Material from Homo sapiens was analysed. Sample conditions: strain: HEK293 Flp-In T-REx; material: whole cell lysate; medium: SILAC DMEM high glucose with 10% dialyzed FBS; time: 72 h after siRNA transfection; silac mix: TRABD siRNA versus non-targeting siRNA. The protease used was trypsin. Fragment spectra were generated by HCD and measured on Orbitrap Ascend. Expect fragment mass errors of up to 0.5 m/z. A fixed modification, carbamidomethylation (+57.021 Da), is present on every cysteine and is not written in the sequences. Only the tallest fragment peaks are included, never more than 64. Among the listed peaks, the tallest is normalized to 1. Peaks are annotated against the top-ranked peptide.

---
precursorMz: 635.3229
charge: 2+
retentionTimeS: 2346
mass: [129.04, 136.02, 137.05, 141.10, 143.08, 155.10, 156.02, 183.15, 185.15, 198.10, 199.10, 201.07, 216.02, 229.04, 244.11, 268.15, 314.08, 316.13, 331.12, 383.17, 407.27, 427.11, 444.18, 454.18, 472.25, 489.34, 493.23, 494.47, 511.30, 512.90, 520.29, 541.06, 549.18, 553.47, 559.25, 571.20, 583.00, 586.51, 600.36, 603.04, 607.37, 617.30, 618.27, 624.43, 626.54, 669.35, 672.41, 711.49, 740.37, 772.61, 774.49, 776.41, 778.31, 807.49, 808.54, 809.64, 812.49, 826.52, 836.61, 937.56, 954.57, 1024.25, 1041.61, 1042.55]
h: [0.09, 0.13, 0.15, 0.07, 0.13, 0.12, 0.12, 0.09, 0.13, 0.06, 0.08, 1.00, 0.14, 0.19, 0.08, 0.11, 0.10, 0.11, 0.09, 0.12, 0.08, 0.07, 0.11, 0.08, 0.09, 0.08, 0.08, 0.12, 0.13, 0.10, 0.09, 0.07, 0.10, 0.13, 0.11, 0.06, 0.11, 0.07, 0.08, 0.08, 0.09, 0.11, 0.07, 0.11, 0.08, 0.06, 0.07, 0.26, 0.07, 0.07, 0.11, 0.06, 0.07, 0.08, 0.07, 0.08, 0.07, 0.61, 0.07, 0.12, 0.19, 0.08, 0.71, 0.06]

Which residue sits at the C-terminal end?
Lysine [K].

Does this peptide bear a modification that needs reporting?
Yes (a heavy SILAC label on K11).

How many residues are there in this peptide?
Residue count: 11.

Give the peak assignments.
137.05 is y1-H2O, 155.10 is y1, 201.07 is a2, 229.04 is b2, 268.15 is y2, 316.13 is b3, 383.17 is y3, 427.11 is b4-NH3, 444.18 is b4, 493.23 is y4-H2O, 511.30 is y4, 559.25 is b5, 607.37 is y5-NH3, 624.43 is y5, 626.54 is precursor-H2O^2, 711.49 is y6, 826.52 is y7, 954.57 is y8, 1041.61 is y9, 1042.55 is y9 isotope

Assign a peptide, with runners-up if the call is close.
DISQDSLQDIK(+8) (prob. 99%)